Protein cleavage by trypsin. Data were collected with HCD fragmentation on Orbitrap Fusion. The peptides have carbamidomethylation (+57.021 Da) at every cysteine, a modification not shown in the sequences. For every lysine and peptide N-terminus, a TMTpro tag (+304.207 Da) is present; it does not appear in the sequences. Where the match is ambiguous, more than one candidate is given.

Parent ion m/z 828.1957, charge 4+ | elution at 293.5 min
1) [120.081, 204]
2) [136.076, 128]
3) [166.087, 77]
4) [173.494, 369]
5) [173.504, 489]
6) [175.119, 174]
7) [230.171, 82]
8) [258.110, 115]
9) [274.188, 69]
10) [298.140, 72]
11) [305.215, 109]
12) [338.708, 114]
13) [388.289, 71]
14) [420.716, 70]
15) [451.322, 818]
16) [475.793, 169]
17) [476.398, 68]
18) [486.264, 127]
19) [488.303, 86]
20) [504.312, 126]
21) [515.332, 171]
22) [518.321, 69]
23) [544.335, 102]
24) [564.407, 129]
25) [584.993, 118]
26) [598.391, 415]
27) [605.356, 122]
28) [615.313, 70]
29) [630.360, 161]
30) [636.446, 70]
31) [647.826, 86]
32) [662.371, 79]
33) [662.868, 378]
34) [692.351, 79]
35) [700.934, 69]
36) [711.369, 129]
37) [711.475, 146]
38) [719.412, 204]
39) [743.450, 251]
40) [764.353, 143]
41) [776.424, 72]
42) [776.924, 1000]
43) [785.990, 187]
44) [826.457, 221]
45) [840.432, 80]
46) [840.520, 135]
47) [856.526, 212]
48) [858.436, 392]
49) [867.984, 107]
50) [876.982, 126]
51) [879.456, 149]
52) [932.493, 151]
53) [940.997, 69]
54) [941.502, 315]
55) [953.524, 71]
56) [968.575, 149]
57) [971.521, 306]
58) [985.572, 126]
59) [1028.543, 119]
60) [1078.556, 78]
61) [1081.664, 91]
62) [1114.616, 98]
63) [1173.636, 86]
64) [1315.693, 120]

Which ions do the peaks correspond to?
175.119  y1
274.188  y2
515.332  y4
630.360  y5
743.450  y6
856.526  y7
985.572  y8
1114.616  y9
1315.693  y11
662.371  b3
605.356  b5++
662.868  b6++
719.412  b7++
776.924  b8++
826.457  b9++
876.982  b10++
941.502  b11++
867.984  b10-H2O++
932.493  b11-H2O++
305.215  cleaved tag

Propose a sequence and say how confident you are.
LEDKDDLDVTELSNEELLDQLVR
ID confidence: 0.99

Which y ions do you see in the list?
y1, y2, y4, y5, y6, y7, y8, y9 and y11.

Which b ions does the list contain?
b3, b5, b6, b7, b8, b9, b10 and b11.